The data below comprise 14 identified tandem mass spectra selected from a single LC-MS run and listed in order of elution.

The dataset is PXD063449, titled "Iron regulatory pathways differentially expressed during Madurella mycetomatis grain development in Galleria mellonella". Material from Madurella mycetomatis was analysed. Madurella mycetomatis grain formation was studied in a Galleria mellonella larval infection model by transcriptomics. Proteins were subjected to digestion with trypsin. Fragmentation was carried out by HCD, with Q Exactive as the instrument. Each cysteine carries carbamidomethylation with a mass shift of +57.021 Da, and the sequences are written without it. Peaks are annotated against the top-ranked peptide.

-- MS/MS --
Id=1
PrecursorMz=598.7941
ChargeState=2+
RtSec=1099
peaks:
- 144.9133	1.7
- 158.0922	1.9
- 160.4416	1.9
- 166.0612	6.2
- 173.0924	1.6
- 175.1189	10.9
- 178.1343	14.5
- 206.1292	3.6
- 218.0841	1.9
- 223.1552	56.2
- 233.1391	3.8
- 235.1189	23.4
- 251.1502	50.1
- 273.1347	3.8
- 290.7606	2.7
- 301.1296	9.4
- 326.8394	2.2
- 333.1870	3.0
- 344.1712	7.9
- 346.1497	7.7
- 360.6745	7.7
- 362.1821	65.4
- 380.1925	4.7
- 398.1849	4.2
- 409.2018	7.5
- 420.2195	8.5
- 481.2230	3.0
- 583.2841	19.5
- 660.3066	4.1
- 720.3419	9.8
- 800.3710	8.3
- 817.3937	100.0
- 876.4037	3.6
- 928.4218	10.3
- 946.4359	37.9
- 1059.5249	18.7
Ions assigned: y(1)+ (175.1189); y(3)+ (333.1870); y(4)+ (420.2195); y(5)+ (583.2841); y(6)+ (720.3419); y(6)++ (360.6745); y(7)+ (817.3937); y(7)++ (409.2018); y(8)+ (946.4359); y(9)+ (1059.5249); b(2)+ (251.1502); b(3)+ (380.1925); y(1)-NH3+ (158.0922); y(7)-NH3+ (800.3710); y(8)-H2O+ (928.4218); b(2)-H2O+ (233.1391); b(3)-H2O+ (362.1821); a(2)+ (223.1552); int(PH) (235.1189); int(HY-CO) (273.1347); int(HY) (301.1296); int(PHY) (398.1849)
Top candidate: HLEPHYSASR
Reliability: 99%
Not ruled out: none

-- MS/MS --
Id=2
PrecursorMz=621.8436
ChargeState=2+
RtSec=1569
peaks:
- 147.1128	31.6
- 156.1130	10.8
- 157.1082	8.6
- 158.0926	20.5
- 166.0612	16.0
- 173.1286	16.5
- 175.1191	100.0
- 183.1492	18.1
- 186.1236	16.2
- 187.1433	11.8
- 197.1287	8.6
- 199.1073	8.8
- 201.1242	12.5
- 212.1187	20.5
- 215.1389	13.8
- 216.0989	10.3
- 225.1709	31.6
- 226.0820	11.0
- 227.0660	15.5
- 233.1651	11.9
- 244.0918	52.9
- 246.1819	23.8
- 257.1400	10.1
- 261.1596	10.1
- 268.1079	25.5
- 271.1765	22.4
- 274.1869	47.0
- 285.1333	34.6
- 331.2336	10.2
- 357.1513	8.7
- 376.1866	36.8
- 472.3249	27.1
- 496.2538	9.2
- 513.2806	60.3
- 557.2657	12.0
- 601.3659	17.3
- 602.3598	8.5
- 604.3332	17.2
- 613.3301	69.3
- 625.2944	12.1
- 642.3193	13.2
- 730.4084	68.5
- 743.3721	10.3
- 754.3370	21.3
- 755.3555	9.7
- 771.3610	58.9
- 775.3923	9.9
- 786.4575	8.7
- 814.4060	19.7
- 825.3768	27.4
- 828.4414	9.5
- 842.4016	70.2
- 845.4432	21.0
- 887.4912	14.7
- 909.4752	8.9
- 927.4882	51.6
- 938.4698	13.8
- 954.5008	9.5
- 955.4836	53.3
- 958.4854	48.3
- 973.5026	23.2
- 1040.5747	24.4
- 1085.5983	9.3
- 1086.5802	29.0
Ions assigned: y(1)+ (175.1191); y(4)+ (472.3249); y(5)+ (601.3659); y(6)+ (730.4084); y(7)+ (845.4432); y(8)+ (973.5026); y(9)+ (1086.5802); b(4)+ (513.2806); b(5)+ (642.3193); b(6)+ (771.3610); b(7)+ (842.4016); b(8)+ (955.4836); y(1)-H2O+ (157.1082); y(1)-NH3+ (158.0926); y(2)-NH3+ (271.1765); b(4)-NH3+ (496.2538); b(5)-NH3+ (625.2944); b(6)-NH3+ (754.3370); b(7)-NH3+ (825.3768); b(8)-NH3+ (938.4698); a(6)+ (743.3721); a(7)+ (814.4060); a(8)+ (927.4882); precursor-NH3++ (613.3301); int(QD-CO) (216.0989); int(QD) (244.0918)
Top candidate: RLQDEEAILR
Reliability: 99%
Not ruled out: none

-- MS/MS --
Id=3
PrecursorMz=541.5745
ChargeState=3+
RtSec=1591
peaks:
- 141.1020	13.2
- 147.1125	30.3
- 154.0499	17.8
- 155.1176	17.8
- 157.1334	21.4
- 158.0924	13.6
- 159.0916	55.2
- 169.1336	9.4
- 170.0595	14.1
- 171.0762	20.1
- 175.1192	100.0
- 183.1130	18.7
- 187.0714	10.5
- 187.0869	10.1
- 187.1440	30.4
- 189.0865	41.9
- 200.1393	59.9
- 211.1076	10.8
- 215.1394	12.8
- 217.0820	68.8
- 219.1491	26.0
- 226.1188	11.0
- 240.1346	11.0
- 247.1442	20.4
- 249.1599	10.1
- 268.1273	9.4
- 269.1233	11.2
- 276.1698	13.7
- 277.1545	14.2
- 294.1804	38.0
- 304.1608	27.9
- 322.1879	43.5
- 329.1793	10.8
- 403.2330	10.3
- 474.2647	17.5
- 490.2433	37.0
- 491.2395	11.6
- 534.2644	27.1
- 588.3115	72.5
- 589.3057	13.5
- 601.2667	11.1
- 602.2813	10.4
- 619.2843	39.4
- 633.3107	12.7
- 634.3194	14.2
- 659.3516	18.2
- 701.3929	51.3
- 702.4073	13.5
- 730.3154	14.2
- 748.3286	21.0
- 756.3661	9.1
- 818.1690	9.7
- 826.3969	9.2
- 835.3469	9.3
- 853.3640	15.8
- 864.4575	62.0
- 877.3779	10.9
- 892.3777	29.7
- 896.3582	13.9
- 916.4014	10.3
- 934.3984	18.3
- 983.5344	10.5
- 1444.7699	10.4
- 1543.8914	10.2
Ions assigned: y(1)+ (175.1192); y(2)+ (304.1608); y(3)+ (490.2433); y(4)+ (619.2843); y(5)+ (748.3286); y(6)+ (835.3469); y(7)+ (892.3777); b(2)+ (200.1393); b(3)+ (329.1793); b(5)+ (602.2813); y(1)-NH3+ (158.0924); y(4)-H2O+ (601.2667); y(5)-H2O+ (730.3154); b(2)-NH3+ (183.1130); Imm-W (159.0916)
Top candidate: AKESWEGSEEWER
Reliability: 99%
Not ruled out: none

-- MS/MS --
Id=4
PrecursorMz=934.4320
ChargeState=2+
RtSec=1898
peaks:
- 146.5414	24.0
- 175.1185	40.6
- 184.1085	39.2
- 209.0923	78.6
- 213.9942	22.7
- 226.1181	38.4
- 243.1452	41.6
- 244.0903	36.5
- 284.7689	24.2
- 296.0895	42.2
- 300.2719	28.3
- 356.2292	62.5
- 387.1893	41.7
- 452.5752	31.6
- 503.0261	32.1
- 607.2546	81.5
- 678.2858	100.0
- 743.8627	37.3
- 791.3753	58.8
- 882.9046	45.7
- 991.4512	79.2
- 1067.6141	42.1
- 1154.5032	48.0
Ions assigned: y(5)+ (607.2546); y(6)+ (678.2858); y(7)+ (791.3753); y(9)+ (991.4512); y(10)+ (1154.5032); b(2)+ (243.1452); b(3)+ (356.2292); y(3)-H2O+ (387.1893); b(2)-NH3+ (226.1181); int(DQ) (244.0903)
Top candidate: NKLDDQYAELASDEEK
Reliability: 90%
Not ruled out: none

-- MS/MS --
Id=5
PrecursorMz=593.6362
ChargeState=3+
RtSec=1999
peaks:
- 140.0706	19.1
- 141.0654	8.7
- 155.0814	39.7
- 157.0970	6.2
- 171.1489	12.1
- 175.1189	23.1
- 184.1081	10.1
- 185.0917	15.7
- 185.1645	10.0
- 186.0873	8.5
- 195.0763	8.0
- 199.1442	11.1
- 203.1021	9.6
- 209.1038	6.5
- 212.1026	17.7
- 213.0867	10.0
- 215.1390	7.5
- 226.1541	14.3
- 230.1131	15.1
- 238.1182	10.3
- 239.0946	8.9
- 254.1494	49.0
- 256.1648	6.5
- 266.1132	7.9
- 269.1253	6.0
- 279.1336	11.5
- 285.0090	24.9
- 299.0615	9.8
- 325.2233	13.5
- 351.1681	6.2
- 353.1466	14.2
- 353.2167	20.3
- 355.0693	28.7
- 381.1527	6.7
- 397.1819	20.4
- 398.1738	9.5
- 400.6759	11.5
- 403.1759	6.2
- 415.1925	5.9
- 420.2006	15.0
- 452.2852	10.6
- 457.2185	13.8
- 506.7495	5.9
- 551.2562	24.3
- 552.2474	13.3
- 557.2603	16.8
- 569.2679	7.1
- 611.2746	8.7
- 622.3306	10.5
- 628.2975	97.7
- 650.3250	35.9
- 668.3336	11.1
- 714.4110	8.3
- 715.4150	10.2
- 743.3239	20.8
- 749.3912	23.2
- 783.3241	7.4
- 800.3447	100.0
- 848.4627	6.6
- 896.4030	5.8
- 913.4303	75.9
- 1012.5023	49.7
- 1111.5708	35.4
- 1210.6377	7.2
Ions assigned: y(1)+ (175.1189); y(3)+ (420.2006); y(4)+ (557.2603); y(4)++ (279.1336); y(5)+ (628.2975); y(6)+ (743.3239); y(7)+ (800.3447); y(7)++ (400.6759); y(8)+ (913.4303); y(8)++ (457.2185); y(9)+ (1012.5023); y(9)++ (506.7495); y(10)+ (1111.5708); y(11)+ (1210.6377); b(2)+ (230.1131); b(4)+ (415.1925); b(6)+ (569.2679); b(7)+ (668.3336); y(3)-NH3+ (403.1759); y(5)-NH3+ (611.2746); y(7)-NH3+ (783.3241); y(8)-NH3+ (896.4030); b(2)-H2O+ (212.1026); b(2)-NH3+ (213.0867); b(4)-H2O+ (397.1819); b(6)-H2O+ (551.2562); b(7)-H2O+ (650.3250); b(8)-H2O+ (749.3912); b(9)-H2O+ (848.4627); int(PG) (155.0814); int(GV) (157.0970); int(VV-CO) (171.1489); int(AN) (186.0873); int(VV) (199.1442); int(AH) (209.1038); int(PGV) (254.1494); int(GVV) (256.1648); int(NPG) (269.1253); int(PGVV) (353.2167); int(GDAH) (381.1527); int(PGVVV) (452.2852)
Top candidate: QTANPGVVVLGDAHNMR
Reliability: 99%
Not ruled out: none

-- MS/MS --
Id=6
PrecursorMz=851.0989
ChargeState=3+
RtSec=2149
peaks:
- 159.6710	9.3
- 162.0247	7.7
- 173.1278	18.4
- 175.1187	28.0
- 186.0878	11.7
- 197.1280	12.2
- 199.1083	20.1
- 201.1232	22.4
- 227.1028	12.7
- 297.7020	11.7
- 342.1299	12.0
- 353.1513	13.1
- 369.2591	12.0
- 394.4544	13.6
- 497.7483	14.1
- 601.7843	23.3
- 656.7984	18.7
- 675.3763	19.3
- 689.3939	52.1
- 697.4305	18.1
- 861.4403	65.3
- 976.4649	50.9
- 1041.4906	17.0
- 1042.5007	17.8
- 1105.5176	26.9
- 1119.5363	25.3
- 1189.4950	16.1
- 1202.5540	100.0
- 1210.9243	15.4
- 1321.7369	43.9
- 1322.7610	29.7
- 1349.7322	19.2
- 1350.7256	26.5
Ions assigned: y(1)+ (175.1187); y(6)+ (689.3939); y(8)+ (861.4403); y(9)+ (976.4649); y(10)+ (1105.5176); y(11)+ (1202.5540); y(11)++ (601.7843); y(20)++ (1041.4906); y(22)++ (1119.5363); b(2)+ (201.1232); b(7)+ (697.4305); b(14)+ (1349.7322); b(14)++ (675.3763); y(12)-H2O++ (656.7984); a(2)+ (173.1278); a(14)+ (1321.7369); int(NA) (186.0878); int(PE-CO) (199.1083); int(PE) (227.1028); int(PED) (342.1299); b(14)+ M+1 (1350.7256)
Top candidate: LSLGVARPQNAGGQPEDGDSSIQVR
Reliability: 90%
Not ruled out: none

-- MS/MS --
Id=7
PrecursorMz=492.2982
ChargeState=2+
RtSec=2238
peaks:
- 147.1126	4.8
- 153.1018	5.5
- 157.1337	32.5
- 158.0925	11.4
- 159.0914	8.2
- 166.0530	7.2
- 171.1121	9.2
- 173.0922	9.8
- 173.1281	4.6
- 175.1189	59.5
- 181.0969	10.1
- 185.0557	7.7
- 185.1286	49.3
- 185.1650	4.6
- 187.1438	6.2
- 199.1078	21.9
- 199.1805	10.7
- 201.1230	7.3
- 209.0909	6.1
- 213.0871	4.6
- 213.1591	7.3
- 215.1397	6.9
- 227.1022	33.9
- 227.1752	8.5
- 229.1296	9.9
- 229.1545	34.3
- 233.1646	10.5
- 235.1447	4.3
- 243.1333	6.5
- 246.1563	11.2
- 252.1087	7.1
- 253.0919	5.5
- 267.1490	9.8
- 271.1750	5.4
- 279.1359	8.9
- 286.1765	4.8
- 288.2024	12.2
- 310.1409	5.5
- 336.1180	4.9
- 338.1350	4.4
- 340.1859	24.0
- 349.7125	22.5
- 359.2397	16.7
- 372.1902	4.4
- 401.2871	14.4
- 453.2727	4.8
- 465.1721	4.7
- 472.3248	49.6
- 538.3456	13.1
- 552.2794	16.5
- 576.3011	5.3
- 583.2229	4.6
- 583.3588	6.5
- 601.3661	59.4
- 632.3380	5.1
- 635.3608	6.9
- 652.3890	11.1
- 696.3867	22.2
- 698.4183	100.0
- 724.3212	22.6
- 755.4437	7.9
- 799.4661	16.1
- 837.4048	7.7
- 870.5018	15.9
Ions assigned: y(1)+ (175.1189); y(2)+ (246.1563); y(3)+ (359.2397); y(4)+ (472.3248); y(5)+ (601.3661); y(6)+ (698.4183); y(6)++ (349.7125); y(7)+ (799.4661); y(8)+ (870.5018); b(2)+ (185.1286); b(3)+ (286.1765); y(1)-NH3+ (158.0925); y(2)-NH3+ (229.1296); y(5)-H2O+ (583.3588); a(2)+ (157.1337); int(TP-CO) (171.1121); int(AT) (173.0922); int(TP-H2O) (181.0969); int(TP) (199.1078); int(LI-CO) (199.1805); int(PE-H2O) (209.0909); int(EL-CO) (215.1397); int(PE) (227.1022); int(LI) (227.1752); int(EL) (243.1333); int(PEL) (340.1859); int(PELI) (453.2727)
Top candidate: LATPELIAR
Reliability: 99%
Not ruled out: none

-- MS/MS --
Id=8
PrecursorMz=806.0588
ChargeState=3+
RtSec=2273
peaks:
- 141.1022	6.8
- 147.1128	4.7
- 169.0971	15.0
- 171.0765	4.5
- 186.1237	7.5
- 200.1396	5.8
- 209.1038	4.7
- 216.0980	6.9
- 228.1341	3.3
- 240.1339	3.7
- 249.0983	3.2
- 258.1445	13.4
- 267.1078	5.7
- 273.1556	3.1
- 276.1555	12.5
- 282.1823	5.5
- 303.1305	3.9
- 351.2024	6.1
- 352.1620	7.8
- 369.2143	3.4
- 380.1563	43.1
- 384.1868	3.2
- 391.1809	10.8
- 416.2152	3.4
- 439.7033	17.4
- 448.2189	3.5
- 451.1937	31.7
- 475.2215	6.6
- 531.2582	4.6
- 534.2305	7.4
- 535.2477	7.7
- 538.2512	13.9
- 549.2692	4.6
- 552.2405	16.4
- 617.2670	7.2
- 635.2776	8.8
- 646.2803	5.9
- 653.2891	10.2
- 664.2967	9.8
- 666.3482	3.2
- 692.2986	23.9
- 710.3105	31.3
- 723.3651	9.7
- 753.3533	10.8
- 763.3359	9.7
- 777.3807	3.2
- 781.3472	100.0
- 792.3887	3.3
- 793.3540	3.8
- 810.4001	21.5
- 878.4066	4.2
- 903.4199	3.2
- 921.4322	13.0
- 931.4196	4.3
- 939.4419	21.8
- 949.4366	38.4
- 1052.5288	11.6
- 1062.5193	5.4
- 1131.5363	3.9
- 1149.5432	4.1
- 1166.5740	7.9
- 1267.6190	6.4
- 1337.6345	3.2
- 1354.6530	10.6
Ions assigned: y(1)+ (147.1128); y(2)+ (276.1555); y(3)+ (391.1809); y(4)+ (538.2512); y(5)+ (666.3482); y(6)+ (723.3651); y(7)+ (810.4001); y(8)+ (939.4419); y(9)+ (1052.5288); y(10)+ (1166.5740); y(11)+ (1267.6190); y(12)+ (1354.6530); b(3)+ (380.1563); b(4)+ (451.1937); b(5)+ (552.2405); b(6)+ (653.2891); b(7)+ (710.3105); b(8)+ (781.3472); b(9)+ (878.4066); b(9)++ (439.7033); b(10)+ (949.4366); b(10)++ (475.2215); b(11)+ (1062.5193); b(12)+ (1149.5432); y(2)-H2O+ (258.1445); y(7)-H2O+ (792.3887); y(8)-H2O+ (921.4322); b(5)-H2O+ (534.2305); b(6)-H2O+ (635.2776); b(7)-H2O+ (692.2986); b(8)-H2O+ (763.3359); b(10)-H2O+ (931.4196); b(12)-H2O+ (1131.5363); a(3)+ (352.1620); a(8)+ (753.3533); int(AP-CO) (141.1022); int(AP) (169.0971); int(GK) (186.1237); int(NI-CO) (200.1396); int(HA) (209.1038); int(TN) (216.0980); int(NI) (228.1341); int(APA) (240.1339); int(EH-H2O) (249.0983); int(EH) (267.1078); int(SGK) (273.1556); int(PAL) (282.1823); int(STN) (303.1305); int(PALS) (369.2143); int(LSTN) (416.2152); int(GKFD) (448.2189)
Top candidate: (+42.01)-AEHATTGAPALSTNIESGKFDEK
Reliability: 99%
Not ruled out: none

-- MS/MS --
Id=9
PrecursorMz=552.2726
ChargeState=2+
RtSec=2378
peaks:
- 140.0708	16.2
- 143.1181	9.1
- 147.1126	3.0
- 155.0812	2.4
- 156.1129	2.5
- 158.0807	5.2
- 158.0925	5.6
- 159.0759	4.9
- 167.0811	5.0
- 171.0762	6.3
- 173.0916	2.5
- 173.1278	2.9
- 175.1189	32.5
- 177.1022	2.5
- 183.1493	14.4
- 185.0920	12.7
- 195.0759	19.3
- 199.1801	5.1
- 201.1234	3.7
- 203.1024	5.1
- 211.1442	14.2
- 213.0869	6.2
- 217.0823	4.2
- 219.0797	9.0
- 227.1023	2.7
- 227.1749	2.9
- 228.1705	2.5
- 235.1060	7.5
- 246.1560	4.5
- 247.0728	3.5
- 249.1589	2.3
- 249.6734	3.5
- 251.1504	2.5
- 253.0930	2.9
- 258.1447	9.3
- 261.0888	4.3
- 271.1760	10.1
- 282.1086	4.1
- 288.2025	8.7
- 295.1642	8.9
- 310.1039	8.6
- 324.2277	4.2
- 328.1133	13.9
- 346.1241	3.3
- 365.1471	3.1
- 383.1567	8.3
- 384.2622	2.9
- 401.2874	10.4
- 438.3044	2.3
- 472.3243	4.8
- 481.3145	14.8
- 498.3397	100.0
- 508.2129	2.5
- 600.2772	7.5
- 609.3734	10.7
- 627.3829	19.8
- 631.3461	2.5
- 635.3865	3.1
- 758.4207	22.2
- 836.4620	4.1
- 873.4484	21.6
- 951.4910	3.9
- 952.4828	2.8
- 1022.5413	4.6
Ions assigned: y(1)+ (175.1189); y(2)+ (288.2025); y(3)+ (401.2874); y(4)+ (498.3397); y(4)++ (249.6734); y(5)+ (627.3829); y(6)+ (758.4207); y(7)+ (873.4484); b(3)+ (346.1241); y(1)-NH3+ (158.0925); y(2)-NH3+ (271.1760); y(3)-NH3+ (384.2622); y(4)-NH3+ (481.3145); y(5)-H2O+ (609.3734); b(2)-H2O+ (213.0869); b(3)-H2O+ (328.1133); a(2)+ (203.1024); int(PL-CO) (183.1493); int(LL-CO) (199.1801); int(PL) (211.1442); int(TD) (217.0823); int(DM-CO) (219.0797); int(EP) (227.1023); int(LL) (227.1749); int(DM) (247.0728); int(ME) (261.0888); int(PLL) (324.2277)
Top candidate: ETDMEPLLR
Reliability: 99%
Not ruled out: none

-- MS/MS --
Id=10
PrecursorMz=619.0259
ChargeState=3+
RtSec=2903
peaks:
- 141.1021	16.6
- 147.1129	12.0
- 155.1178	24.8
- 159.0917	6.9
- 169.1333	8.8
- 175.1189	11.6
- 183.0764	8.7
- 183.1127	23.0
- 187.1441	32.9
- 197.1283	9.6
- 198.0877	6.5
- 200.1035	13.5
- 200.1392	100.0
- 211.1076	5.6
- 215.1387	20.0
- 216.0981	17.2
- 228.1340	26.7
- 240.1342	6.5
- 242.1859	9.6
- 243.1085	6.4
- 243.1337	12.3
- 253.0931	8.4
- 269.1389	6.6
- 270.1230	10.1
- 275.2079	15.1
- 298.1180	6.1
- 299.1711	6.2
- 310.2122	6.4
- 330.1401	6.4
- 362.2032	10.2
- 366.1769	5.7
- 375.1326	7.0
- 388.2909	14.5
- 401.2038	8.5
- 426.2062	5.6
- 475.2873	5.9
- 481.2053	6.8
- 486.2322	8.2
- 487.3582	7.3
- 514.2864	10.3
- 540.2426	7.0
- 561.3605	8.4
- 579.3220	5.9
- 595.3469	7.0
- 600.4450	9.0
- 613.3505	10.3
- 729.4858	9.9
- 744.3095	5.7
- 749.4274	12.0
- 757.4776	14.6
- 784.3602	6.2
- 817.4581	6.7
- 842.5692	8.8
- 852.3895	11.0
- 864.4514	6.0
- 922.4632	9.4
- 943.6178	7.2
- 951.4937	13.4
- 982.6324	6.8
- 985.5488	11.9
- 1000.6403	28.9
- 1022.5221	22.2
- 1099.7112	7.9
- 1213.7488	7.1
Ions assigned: y(1)+ (147.1129); y(2)+ (275.2079); y(3)+ (388.2909); y(4)+ (487.3582); y(5)+ (600.4450); y(6)+ (729.4858); y(7)+ (842.5692); y(8)+ (943.6178); y(9)+ (1000.6403); y(10)+ (1099.7112); y(11)+ (1213.7488); b(2)+ (228.1340); b(3)+ (299.1711); y(9)-H2O+ (982.6324); b(2)-NH3+ (211.1076); a(2)+ (200.1392); precursor-NH3+++ (613.3505); int(NTN) (330.1401); int(GTIE) (401.2038)
Top candidate: NIAQNTNVGTIELVLKK
Reliability: 99%
Not ruled out: none
Probably co-isolated: TLASDGIAGLYR (2+, m/z 618.83): y(1)+ (175.1189); b(2)+ (215.1387); y(5)+ (579.3220); y(7)+ (749.4274); y(8)+ (864.4514); y(9)+ (951.4937); y(10)+ (1022.5221)

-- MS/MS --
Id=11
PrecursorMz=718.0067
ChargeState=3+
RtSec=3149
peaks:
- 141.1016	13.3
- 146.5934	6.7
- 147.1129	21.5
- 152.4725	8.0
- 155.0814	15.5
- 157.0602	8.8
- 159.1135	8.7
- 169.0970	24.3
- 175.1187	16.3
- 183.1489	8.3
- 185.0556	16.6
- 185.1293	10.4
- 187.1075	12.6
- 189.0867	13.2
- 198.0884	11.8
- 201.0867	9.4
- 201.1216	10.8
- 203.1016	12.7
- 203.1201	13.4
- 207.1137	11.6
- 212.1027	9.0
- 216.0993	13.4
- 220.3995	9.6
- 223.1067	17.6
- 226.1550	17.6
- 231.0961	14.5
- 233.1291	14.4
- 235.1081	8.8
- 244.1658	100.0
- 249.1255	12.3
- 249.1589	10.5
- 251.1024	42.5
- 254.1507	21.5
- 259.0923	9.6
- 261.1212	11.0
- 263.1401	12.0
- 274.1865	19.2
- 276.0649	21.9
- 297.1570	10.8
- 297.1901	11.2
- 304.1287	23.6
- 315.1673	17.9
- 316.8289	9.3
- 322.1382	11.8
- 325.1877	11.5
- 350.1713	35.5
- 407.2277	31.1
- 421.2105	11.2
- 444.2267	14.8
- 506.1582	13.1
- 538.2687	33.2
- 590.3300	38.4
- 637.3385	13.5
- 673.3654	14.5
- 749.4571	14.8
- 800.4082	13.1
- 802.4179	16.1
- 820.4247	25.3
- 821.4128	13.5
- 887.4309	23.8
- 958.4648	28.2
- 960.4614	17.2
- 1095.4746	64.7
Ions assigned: y(1)+ (147.1129); y(2)+ (244.1658); y(3)+ (407.2277); y(4)+ (538.2687); y(5)+ (637.3385); y(6)+ (800.4082); y(7)+ (887.4309); y(7)++ (444.2267); y(8)+ (958.4648); b(6)+ (590.3300); b(8)+ (820.4247); b(10)+ (1095.4746); y(2)-H2O+ (226.1550); y(4)-NH3++ (261.1212); b(7)-H2O+ (673.3654); b(8)-H2O+ (802.4179); int(GGT-H2O) (198.0884); int(GGT) (216.0993); int(ASY-H2O) (304.1287); int(GGTV) (315.1673); int(ASY) (322.1382); int(SYV) (350.1713); int(VASY) (421.2105); int(TECD) (506.1582)
Top candidate: KFGGTVTECDVASYVMYPK
Reliability: 99%
Not ruled out: none

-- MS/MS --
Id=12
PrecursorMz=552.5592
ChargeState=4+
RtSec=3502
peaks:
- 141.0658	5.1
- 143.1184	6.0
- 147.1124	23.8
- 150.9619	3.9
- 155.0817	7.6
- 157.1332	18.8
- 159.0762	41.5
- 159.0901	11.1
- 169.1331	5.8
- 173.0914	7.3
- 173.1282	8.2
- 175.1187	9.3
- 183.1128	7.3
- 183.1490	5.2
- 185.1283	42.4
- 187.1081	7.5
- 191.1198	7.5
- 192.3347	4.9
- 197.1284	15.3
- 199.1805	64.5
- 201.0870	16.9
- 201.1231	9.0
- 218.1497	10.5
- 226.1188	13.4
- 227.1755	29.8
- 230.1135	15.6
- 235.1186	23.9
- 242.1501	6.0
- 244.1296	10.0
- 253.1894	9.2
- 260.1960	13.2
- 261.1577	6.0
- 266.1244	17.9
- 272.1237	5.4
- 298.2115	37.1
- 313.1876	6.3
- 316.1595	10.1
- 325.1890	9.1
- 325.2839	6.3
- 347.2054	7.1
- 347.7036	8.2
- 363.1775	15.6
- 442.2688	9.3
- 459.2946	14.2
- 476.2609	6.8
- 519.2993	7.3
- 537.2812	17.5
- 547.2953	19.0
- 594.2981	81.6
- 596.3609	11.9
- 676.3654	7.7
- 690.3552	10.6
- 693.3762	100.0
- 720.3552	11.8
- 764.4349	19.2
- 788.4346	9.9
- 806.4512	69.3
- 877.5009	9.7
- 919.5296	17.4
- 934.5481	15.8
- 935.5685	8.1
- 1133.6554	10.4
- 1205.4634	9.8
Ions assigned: y(1)+ (147.1124); y(2)+ (218.1497); y(4)+ (459.2946); y(5)+ (596.3609); y(6)++ (347.2054); y(7)+ (764.4349); y(9)+ (934.5481); y(11)+ (1133.6554); b(2)+ (227.1755); b(16)++ (806.4512); y(2)-NH3+ (201.1231); y(4)-NH3+ (442.2688); y(6)-NH3+ (676.3654); a(2)+ (199.1805); int(SAA) (230.1135); int(GLA) (242.1501); int(AAE) (272.1237); int(QLA) (313.1876); int(PHQ) (363.1775); int(PHQL) (476.2609); int(PHQLA) (547.2953)
Top candidate: LLSAAEVDKFAQGLAPHQLAK
Reliability: 90%
Not ruled out: none

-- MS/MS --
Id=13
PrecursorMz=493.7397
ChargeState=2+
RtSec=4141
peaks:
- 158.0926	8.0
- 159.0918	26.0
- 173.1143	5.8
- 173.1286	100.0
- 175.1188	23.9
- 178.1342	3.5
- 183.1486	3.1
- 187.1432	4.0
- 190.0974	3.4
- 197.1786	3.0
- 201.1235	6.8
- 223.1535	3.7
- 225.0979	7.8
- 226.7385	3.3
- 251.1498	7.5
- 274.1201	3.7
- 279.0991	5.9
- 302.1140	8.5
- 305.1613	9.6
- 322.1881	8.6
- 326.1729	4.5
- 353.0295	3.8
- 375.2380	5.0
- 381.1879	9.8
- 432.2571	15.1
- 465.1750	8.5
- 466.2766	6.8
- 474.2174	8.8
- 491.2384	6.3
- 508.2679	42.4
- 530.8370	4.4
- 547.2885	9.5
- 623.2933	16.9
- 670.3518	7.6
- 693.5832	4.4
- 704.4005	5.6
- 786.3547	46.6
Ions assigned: y(1)+ (175.1188); y(2)+ (322.1881); y(3)+ (508.2679); y(4)+ (623.2933); y(5)+ (786.3547); b(2)+ (201.1235); y(1)-NH3+ (158.0926); y(2)-NH3+ (305.1613); y(3)-NH3+ (491.2384); a(2)+ (173.1286); int(DW-CO) (274.1201); int(YD) (279.0991); int(DW) (302.1140); int(YDW) (465.1750); Imm-W (159.0918)
Top candidate: SIYDWFR
Reliability: 99%
Not ruled out: none

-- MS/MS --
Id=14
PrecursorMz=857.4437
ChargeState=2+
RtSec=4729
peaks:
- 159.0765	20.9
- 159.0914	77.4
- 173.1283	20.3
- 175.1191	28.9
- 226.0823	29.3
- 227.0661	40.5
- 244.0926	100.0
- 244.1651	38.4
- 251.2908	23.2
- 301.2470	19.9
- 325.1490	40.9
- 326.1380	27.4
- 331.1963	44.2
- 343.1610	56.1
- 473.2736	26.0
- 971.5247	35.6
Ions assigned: y(2)+ (244.1651); y(3)+ (331.1963); y(5)+ (473.2736); y(10)+ (971.5247); b(2)+ (244.0926); b(3)+ (343.1610); b(2)-H2O+ (226.0823); b(2)-NH3+ (227.0661); b(3)-H2O+ (325.1490); b(3)-NH3+ (326.1380); int(AS) (159.0765); Imm-W (159.0914)
Top candidate: QDVWTIINEAAAASPK
Reliability: 90%
Not ruled out: none